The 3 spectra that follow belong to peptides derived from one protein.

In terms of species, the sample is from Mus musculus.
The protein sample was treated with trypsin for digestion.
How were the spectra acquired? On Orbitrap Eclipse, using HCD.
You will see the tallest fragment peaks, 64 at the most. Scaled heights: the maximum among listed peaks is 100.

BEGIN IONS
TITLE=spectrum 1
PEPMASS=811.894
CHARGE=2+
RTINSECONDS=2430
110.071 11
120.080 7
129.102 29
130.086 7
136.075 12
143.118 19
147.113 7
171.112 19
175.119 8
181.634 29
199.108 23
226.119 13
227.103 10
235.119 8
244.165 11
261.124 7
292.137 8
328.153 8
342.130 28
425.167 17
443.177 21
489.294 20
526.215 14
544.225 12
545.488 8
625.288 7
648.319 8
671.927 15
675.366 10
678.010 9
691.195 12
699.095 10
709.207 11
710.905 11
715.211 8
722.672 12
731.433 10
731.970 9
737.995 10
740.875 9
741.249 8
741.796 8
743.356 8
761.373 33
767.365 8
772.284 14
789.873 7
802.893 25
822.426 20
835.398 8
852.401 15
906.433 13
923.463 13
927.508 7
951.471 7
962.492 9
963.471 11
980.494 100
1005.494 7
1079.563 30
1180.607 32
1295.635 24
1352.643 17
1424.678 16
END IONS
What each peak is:
ion	m/z
y8	980.494
y13^2	761.373
y10	1180.607
y9	1079.563
y1-H2O	129.102
int. PED	342.130
prec-H2O^2	802.893
y11	1295.635
b2	199.108
b4	443.177
y3	489.294
y6	822.426
a2	171.112
b4-H2O	425.167
y12	1424.678
b5-H2O	526.215
y7	923.463
b5	544.225
y8-NH3	963.471
y5	675.366
int. PE	227.103
y8-H2O	962.492
b3	328.153
y11^2	648.319
y1	147.113
b6-H2O	625.288
immonium F	120.080
y1-NH3	130.086
Candidate sequences:
1. TPEDTVGTFADRWK, secure, 99%

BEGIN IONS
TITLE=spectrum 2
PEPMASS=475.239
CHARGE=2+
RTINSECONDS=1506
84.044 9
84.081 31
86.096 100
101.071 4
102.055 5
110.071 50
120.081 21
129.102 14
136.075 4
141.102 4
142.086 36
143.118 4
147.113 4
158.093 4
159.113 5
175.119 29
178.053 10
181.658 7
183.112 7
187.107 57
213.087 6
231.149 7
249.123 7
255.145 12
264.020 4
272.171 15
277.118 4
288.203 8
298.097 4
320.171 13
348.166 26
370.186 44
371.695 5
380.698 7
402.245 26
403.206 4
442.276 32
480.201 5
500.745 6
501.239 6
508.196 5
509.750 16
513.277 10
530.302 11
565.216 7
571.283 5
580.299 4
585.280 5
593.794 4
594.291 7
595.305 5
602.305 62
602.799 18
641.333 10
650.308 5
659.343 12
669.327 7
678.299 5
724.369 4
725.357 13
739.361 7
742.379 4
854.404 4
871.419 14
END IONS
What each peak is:
ion	m/z
immonium L/I	86.096
y5	602.305
immonium H	110.071
y6^2	370.186
y4	442.276
y1	175.119
b3	348.166
y2	272.171
a3	320.171
y2-NH3	255.145
a1	84.044
a2	183.112
y6	739.361
b5	565.216
a6	650.308
b6	678.299
b4	508.196
a4	480.201
y5-NH3	585.280
int. HC[Carbamidomethyl]	298.097
immonium Q	101.071
y1-NH3	158.093
Candidate sequences:
1. [Gln->pyro-Glu]-QVHC[Carbamidomethyl]GLPR, secure, 99%

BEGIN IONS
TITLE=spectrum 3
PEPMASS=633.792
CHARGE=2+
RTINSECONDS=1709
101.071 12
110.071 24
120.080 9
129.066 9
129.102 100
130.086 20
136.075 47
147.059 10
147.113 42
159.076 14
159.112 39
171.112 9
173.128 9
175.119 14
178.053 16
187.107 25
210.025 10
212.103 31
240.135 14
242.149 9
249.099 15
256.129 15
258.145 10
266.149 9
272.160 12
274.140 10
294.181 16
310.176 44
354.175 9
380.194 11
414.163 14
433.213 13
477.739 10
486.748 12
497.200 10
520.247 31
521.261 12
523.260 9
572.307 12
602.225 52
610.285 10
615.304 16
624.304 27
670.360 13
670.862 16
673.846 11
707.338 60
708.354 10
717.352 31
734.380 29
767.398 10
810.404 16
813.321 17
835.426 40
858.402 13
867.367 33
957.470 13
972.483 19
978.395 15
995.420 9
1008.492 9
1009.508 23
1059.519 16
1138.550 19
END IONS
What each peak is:
ion	m/z
y1-H2O	129.102
y6	707.338
y1	147.113
y7	867.367
y1-NH3	130.086
y2	294.181
y8-NH3	978.395
int. PSND	414.163
b2	159.076
b3	272.160
immonium Q	101.071
y5	610.285
y8	995.420
immonium F	120.080
y6^2	354.175
y4	523.260
Candidate sequences:
1. TGLQC[Carbamidomethyl]PSNDFK, secure, 99%

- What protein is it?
  Protein Shroom2 (Shroom2, A2ALU4).

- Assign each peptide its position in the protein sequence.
  TGLQCPSNDFK (582-592), TPEDTVGTFADRWK (820-833), QVHCGLPR (850-857).

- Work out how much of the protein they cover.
  The protein has 1481 residues and they cover 33 of them (2%).